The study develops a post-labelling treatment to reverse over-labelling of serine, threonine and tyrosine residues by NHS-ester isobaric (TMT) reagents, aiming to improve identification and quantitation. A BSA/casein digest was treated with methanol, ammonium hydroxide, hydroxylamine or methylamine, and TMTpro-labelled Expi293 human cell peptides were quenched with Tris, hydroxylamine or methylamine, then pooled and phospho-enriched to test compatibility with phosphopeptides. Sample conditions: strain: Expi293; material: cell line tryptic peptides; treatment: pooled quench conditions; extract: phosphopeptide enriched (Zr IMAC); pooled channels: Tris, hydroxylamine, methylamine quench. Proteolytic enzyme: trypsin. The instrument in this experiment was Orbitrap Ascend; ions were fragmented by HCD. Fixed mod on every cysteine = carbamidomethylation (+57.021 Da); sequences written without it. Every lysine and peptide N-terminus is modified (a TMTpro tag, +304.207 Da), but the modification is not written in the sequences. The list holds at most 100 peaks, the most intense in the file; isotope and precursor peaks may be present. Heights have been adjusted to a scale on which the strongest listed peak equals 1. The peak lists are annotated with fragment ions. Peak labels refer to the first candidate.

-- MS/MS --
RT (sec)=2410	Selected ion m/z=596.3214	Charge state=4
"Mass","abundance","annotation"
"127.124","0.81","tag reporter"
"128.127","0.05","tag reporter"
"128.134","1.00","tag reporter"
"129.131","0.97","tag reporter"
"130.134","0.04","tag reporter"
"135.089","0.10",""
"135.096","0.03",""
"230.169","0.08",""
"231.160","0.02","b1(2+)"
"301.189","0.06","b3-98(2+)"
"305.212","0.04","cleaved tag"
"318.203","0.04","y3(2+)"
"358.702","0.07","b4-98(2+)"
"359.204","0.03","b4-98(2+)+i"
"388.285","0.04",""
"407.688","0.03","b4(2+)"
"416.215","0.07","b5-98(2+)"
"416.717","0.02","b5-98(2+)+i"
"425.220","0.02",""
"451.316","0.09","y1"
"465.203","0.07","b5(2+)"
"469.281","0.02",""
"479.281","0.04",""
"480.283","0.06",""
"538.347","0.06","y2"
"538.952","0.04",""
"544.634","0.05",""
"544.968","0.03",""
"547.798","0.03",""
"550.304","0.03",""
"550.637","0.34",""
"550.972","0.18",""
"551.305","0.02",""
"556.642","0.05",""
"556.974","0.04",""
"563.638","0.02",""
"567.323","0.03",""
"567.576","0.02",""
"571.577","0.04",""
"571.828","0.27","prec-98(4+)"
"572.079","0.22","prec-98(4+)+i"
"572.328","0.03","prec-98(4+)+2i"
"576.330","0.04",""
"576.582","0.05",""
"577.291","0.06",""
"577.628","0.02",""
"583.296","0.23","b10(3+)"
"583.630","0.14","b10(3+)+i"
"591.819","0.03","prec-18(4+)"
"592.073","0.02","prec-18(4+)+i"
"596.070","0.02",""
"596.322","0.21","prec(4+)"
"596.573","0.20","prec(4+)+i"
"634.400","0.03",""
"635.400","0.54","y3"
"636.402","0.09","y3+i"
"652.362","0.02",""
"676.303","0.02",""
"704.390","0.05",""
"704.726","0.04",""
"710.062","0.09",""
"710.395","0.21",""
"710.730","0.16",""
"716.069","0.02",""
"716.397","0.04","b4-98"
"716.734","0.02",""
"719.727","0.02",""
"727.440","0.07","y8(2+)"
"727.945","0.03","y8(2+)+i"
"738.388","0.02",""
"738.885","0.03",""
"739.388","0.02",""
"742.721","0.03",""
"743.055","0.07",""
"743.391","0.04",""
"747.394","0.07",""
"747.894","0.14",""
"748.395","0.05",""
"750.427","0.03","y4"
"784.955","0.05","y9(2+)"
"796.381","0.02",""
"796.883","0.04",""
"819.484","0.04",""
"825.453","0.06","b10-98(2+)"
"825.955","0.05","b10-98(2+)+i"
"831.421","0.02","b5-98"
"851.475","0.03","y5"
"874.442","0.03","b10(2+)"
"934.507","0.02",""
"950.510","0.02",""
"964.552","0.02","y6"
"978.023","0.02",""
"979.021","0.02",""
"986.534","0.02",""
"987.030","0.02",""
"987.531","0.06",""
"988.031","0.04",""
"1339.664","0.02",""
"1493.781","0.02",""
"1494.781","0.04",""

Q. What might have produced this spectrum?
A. {"RAS(+79.97)DDGKLTDPSK": "99%"}

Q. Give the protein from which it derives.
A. RAF proto-oncogene serine/threonine-protein kinase (RAF1, P04049, Homo sapiens), residues 41 to 53 (shared; other genes: 1).